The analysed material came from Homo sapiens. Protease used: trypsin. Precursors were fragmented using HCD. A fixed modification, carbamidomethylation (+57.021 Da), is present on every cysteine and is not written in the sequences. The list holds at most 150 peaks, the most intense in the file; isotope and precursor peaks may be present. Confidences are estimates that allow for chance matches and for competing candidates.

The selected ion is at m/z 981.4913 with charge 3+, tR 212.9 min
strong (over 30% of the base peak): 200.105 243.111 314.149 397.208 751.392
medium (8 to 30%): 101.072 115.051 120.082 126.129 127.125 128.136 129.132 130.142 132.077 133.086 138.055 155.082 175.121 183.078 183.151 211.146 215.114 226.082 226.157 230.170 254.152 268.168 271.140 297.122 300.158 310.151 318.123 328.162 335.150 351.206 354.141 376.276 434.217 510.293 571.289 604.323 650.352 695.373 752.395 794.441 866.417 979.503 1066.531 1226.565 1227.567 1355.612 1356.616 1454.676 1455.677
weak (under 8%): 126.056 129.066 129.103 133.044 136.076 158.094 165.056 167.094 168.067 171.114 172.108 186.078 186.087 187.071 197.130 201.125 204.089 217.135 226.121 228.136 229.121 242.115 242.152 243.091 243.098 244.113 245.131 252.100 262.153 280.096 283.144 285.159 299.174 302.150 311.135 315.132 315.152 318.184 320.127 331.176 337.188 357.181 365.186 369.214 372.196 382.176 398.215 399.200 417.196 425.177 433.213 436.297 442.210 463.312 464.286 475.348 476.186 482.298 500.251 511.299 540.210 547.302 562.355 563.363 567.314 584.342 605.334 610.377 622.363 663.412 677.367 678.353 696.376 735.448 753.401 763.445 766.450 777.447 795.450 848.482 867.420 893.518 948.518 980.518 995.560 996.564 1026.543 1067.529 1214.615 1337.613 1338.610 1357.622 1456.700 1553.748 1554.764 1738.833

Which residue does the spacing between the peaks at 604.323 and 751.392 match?
The gap amounts to 147.069; the matching residue is phenylalanine (F) at residue mass 147.068.

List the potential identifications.
1. (+43.01)-AQAQPGVPLGELGQVVECSLDFGLVCR: 0.99

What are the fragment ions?
ion	m/z
Q immonium	101.072
b1	115.051
F immonium	120.082
C(cam) immonium	133.044
PG internal	155.082
y1-NH3	158.094
LG internal	171.114
QA-CO internal	172.108
y1	175.121
PL-CO internal	183.151
GQ internal	186.087
GE internal	187.071
VP internal	197.130
QA internal	200.105
SL internal	201.125
PL internal	211.146
a2	215.114
b2-NH3	226.082
QP internal	226.121
QV internal	228.136
VE internal	229.121
b2	243.111
b2 isotope	244.113
PGV internal	254.152
PLG internal	268.168
b3-NH3	297.122
LGQ internal	299.174
b3	314.149
b3 isotope	315.152
y2-NH3	318.123
DFG internal	320.127
QAQ internal	328.162
y2	335.150
PLGE internal	397.208
PLGE internal isotope	398.215
y3-NH3	417.196
b4-NH3	425.177
y3	434.217
b4	442.210
PGVPL internal	464.286
PLGEL internal	510.293
PLGEL internal isotope	511.299
y4	547.302
PLGELG internal	567.314
y5	604.323
y6	751.392
y6 isotope	752.395
y6 2nd isotope	753.401
y7	866.417
y7 isotope	867.420
y8	979.503
y9	1066.531
y9 isotope	1067.529
y10	1226.565
y10 isotope	1227.567
y11-H2O	1337.613
y11-H2O isotope	1338.610
y11	1355.612
y11 isotope	1356.616
y11 2nd isotope	1357.622
y12	1454.676
y12 isotope	1455.677
y13	1553.748
y13 isotope	1554.764
y15	1738.833

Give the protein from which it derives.
Mucin-5B (MUC5B, Q9HC84), residues 4176 to 4202.

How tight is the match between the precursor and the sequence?
The expected m/z is 981.4881, making the error +3.2 ppm.

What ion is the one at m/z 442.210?
m/z 442.210: b4, the first 4 residues (AQAQ), charge 1+.

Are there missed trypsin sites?
No, none.